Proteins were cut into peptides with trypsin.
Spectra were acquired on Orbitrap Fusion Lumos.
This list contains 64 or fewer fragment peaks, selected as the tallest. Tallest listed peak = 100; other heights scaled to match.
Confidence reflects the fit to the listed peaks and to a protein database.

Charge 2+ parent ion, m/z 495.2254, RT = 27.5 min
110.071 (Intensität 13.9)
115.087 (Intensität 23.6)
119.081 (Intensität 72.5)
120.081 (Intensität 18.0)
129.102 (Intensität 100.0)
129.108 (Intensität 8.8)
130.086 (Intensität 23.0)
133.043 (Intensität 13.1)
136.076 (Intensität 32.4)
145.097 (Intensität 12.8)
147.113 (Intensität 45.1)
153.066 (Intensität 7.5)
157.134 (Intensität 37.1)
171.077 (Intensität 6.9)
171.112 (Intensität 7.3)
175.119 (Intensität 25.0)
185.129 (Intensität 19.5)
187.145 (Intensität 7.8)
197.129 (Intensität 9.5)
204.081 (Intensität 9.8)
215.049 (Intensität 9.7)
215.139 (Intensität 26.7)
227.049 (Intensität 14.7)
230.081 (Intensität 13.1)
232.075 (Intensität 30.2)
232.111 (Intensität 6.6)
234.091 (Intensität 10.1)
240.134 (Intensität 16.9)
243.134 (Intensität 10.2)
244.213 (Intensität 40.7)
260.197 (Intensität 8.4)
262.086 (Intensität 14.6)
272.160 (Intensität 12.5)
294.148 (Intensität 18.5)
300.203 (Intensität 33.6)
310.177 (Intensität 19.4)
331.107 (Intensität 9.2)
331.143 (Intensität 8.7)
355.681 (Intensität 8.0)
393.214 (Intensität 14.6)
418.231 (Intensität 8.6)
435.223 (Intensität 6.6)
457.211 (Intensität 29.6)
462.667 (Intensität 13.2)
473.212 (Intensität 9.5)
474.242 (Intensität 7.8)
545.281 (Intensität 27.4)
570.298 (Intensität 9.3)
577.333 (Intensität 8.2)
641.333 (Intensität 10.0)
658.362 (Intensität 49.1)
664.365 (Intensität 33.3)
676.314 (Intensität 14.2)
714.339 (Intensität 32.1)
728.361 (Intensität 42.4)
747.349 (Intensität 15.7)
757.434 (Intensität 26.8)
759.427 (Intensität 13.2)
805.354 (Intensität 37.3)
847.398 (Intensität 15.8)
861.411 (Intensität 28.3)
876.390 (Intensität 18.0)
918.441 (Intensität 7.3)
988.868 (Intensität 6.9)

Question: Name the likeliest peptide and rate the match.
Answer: TC(cam)SAIYM(ox)K (high, 99%)

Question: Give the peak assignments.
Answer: 147.11: y1 | 294.15: y2 | 457.21: y3 | 570.30: y4 | 641.33: y5 | 728.36: y6 | 262.09: b2 | 129.10: y1-H2O | 130.09: y1-NH3 | 393.21: y3-CH4SO | 577.33: y5-CH4SO | 664.37: y6-CH4SO | 355.68: y6-H2O++ | 331.11: b3-H2O | 234.09: a2 | 133.04: C(cam) immonium | 136.08: Y immonium

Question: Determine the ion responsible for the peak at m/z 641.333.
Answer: mz=641.333; ion=y5; description=the last 5 residues (AIYMK), charge 1+

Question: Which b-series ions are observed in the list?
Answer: b2.

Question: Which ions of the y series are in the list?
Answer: y1, y2, y3, y4, y5 and y6.